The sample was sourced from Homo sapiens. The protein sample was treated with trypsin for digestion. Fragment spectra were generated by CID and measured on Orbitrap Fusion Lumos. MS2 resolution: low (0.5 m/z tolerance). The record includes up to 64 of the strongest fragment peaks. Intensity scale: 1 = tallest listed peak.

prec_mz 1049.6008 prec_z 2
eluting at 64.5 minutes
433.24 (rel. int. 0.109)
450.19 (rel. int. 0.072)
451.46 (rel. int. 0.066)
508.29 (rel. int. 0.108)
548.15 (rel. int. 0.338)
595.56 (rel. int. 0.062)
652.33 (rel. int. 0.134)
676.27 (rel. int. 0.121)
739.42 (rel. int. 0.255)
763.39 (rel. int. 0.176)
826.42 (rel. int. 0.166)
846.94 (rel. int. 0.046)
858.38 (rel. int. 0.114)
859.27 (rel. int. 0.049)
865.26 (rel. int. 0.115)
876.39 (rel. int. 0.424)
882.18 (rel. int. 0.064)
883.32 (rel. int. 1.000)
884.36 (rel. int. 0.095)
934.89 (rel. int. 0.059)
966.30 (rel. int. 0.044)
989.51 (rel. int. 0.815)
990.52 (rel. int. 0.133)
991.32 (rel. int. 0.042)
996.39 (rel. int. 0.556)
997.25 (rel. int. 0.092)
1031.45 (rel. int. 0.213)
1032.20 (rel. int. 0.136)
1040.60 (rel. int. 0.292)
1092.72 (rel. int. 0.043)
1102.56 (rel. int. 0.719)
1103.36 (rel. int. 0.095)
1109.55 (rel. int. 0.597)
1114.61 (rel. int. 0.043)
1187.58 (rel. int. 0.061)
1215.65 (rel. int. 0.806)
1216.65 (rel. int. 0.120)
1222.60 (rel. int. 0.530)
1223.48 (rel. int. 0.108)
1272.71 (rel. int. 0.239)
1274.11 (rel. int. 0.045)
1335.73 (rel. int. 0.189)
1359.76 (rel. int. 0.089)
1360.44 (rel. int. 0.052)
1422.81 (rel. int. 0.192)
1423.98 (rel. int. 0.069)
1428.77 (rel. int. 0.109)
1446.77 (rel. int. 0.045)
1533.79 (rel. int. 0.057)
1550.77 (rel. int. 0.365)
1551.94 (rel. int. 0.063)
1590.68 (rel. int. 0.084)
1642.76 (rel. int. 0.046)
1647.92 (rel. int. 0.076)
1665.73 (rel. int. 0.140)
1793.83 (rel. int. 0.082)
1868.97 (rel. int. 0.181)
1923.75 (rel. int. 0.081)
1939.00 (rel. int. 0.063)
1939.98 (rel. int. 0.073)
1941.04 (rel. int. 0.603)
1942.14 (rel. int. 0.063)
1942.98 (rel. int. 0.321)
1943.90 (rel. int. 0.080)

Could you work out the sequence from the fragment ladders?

From precursor m/z 1049.6008 and charge 2+, the neutral mass comes to 2097.187 Da.

With water plus a proton (19.018) as the starting point, the y ladder from the C-terminus reads:
y2 508.29: +489.27 = a gap that fits G + K(+304.21) (order open)
y4 652.33: +144.04 = a gap that fits G + S (order open)
y5 739.42: +87.09 = S
y6 826.42: +87.00 = S
y7 883.32: +56.90 = G
y8 996.39: +113.07 = L/I
y9 1109.55: +113.16 = L/I
y10 1222.60: +113.05 = L/I
y11 1335.73: +113.13 = L/I
y12 1422.81: +87.08 = S
y13 1550.77: +127.96 = Q
y14 1665.73: +114.96 = D
Last y ion to MH+: 432.46 = Q with the terminal +304.21

b-ion series, N-terminus onward, starting at 1.007 (a proton):
b1 433.24: +432.23 = Q with the terminal +304.21
b2 548.15: +114.91 = D
b3 676.27: +128.12 = Q
b4 763.39: +87.12 = S
b5 876.39: +113.00 = L/I
b6 989.51: +113.12 = L/I
b7 1102.56: +113.05 = L/I
b8 1215.65: +113.09 = L/I
b9 1272.71: +57.06 = G
b10 1359.76: +87.05 = S
b11 1446.77: +87.01 = S
b13 1590.68: +143.91 = a gap that fits G + S (order open)
Step from the last b ion to MH+ less water: 489.50 = a gap that fits G + K(+304.21) (order open)

So far the sequence reads [TMTpro]-QDQSLLLLGSS{143.91}{489.27}, with masses in place of the unread parts. I and L are not distinguished.

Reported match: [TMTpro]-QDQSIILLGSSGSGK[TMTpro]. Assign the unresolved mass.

143.91 Da is GS, whose residues add up to 144.053.
489.27 Da is GK[TMTpro], whose residues add up to 489.324.
Its calculated mass is 2097.193 Da, and the precursor gives 2097.187.

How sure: 0.99
Peaks accounted for: 433.24 is b1; 508.29 is y2; 548.15 is b2; 652.33 is y4; 676.27 is b3; 739.42 is y5; 763.39 is b4; 826.42 is y6; 858.38 is b5-H2O; 876.39 is b5; 883.32 is y7; 884.36 is y7 isotope; 989.51 is b6; 990.52 is b6 isotope; 996.39 is y8; 997.25 is y8 isotope; 1040.60 is precursor-H2O^2+; 1102.56 is b7; 1103.36 is b7 isotope; 1109.55 is y9; 1187.58 is a8; 1215.65 is b8; 1216.65 is b8 isotope; 1222.60 is y10; 1223.48 is y10 isotope; 1272.71 is b9; 1335.73 is y11; 1359.76 is b10; 1422.81 is y12; 1423.98 is y12 isotope; 1428.77 is b11-H2O; 1446.77 is b11; 1533.79 is y13-NH3; 1550.77 is y13; 1551.94 is y13 isotope; 1590.68 is b13; 1665.73 is y14